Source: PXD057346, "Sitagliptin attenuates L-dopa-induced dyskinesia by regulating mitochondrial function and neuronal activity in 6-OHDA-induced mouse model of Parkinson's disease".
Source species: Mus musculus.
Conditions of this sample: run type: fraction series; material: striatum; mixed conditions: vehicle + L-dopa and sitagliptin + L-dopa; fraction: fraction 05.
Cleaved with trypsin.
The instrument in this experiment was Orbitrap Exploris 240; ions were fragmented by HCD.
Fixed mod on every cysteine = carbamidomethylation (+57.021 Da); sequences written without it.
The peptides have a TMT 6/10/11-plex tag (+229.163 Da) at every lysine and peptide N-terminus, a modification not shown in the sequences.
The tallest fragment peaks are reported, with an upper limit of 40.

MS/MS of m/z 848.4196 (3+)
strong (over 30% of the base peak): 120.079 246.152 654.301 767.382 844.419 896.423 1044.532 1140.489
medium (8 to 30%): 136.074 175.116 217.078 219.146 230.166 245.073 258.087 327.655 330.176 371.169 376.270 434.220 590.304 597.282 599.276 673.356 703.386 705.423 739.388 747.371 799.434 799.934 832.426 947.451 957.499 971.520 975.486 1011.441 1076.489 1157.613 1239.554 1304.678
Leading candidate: GM(ox)YGIEN(deam)EVFLSLPCILN(deam)AR
Confidence: 99%
Formula: C110[13C]4H180N25[15N]O35S2 | Precursor error: -11.0 ppm | Intensity explained: 86% | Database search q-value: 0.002 | Observed mass: 2542.237 Da
Ion assignments: 120.079 imm(F), 136.074 imm(Y), 175.116 y1, 217.078 int. EN(deam)-CO, 230.166 whole tag, 245.073 int. EN(deam), 246.152 y2, 258.087 int. PC, 371.169 int. LPC, 434.220 b2, 590.304 b4-CH4SO, 597.282 b3, 599.276 int. PCILN(deam), 654.301 b4, 703.386 b5-CH4SO, 739.388 a5, 747.371 y6, 767.382 b5, 832.426 b6-CH4SO, 844.419 y7, 896.423 b6, 947.451 b7-CH4SO, 957.499 y8, 1011.441 b7, 1044.532 y9, 1076.489 b8-CH4SO, 1140.489 b8, 1157.613 y10, 1239.554 b9, 1304.678 y11